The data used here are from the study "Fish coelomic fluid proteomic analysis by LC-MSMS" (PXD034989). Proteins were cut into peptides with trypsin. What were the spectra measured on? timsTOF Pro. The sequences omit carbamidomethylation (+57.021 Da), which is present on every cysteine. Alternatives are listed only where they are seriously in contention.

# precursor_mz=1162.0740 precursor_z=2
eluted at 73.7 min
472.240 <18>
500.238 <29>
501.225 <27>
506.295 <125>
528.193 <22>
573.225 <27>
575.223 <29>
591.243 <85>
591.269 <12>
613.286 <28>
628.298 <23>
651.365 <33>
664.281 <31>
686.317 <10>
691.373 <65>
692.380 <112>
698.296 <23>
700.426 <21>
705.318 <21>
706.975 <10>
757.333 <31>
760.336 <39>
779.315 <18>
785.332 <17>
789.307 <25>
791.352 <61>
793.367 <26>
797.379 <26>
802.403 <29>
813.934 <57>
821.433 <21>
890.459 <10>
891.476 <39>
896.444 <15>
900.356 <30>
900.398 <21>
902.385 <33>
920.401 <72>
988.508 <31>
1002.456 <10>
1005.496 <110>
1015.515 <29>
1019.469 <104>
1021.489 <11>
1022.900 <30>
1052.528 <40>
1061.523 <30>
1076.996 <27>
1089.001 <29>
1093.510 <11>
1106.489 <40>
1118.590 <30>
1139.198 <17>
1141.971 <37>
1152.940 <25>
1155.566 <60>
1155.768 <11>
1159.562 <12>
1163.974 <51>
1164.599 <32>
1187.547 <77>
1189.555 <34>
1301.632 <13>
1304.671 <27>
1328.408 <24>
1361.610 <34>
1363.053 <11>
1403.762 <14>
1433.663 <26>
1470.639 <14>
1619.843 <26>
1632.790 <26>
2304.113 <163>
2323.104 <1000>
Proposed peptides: {"TTECVLSEVSVIDAQGQPVYK": 0.99}
PTMs: only the fixed ones; Chemical formula: C100H163N25O36S; Calculated mass: 2322.1413 Da; Mass error: -3.4 ppm; Order not fixed by the main ion series: T1-V5, A14-Q15, G16-Q17, P18-K21
Peaks accounted for:
506.295  y4
573.225  b5-H2O
591.243  b5
686.317  b6-H2O
691.373  y6
791.352  b7
802.403  y7-NH3
890.459  y8
902.385  b8-H2O
920.401  b8
1005.496  y9
1019.469  b9
1052.528  y19-NH3 2+
1106.489  b10
1118.590  y10
1187.547  b11-H2O
1304.671  y12
1403.762  y13
1433.663  b13
1619.843  y15
1632.790  b15